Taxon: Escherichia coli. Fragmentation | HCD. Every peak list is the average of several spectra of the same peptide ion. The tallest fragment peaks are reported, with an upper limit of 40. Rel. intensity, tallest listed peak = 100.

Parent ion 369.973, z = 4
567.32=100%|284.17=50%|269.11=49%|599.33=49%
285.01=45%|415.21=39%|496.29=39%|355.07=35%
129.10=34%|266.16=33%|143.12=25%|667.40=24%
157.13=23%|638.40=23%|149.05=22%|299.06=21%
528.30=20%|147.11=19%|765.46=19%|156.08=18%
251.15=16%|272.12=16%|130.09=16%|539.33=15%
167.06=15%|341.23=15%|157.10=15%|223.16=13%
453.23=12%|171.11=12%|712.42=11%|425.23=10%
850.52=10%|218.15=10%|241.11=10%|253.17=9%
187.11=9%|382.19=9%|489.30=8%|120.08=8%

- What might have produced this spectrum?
  - VALRPEVIAIMHK, 99%

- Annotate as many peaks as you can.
  129.10  y1-H2O
130.09  y1-NH3
143.12  a2
147.11  y1
171.11  b2
266.16  y2-H2O
284.17  y2
341.23  internal ALR
382.19  internal IMH
415.21  y3
453.23  internal AIMH
496.29  internal LRPE
528.30  y4
599.33  y5
712.42  y6
765.46  b7

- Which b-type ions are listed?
  b2 and b7.

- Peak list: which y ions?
  y1, y2, y3, y4, y5 and y6.

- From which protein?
  Alpha-D-glucose 1-phosphate phosphatase YihX (yihX, P0A8Y3), residues 83 to 95.